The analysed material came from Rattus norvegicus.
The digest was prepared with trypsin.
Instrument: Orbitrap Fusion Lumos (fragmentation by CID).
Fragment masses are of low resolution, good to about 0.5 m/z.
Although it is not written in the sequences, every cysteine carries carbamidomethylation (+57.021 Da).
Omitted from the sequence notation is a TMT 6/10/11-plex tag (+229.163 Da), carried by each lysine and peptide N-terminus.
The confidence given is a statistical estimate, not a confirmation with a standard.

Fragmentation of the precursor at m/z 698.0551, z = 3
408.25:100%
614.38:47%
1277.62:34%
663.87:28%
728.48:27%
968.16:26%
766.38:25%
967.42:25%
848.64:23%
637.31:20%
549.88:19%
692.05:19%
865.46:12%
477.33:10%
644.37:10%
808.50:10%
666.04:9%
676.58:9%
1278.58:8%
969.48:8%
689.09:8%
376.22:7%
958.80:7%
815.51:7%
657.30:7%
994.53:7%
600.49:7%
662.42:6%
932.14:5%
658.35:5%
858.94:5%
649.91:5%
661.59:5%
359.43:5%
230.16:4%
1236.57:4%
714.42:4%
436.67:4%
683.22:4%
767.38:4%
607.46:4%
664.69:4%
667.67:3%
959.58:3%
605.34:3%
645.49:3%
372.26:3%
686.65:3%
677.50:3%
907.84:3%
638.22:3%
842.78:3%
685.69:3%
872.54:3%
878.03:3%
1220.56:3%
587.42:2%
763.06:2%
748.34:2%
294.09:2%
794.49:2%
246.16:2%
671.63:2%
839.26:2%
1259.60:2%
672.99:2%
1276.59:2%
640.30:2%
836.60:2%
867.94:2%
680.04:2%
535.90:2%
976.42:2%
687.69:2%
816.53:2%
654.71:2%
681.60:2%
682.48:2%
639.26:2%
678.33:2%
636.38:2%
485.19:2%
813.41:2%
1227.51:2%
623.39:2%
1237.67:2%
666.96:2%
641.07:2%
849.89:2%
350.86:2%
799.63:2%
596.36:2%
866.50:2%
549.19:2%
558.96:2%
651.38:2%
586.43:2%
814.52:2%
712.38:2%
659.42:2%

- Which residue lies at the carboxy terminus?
  Residue: lysine (K).

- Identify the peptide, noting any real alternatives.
  KLDGPEEVECTK (high)

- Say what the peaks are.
  y1 376.22, b3(2+) 408.25, y2 477.33, b6(2+) 549.88, b1 587.42, b7(2+) 614.38, y3 637.31, y3 iso1 638.22, b8(2+) 663.87, parent-H2O(3+) 692.05, b9(2+) 728.48, y4-H2O 748.34, y4 766.38, y4 iso1 767.38, b10(2+) 808.50, b3 815.51, b3 iso1 816.53, b11(2+) 858.94, y5 865.46, y5 iso1 866.50, b4 872.54, b5 969.48, y6 994.53, y8 1220.56, y9-H2O 1259.60, y9 1277.62, y9 iso1 1278.58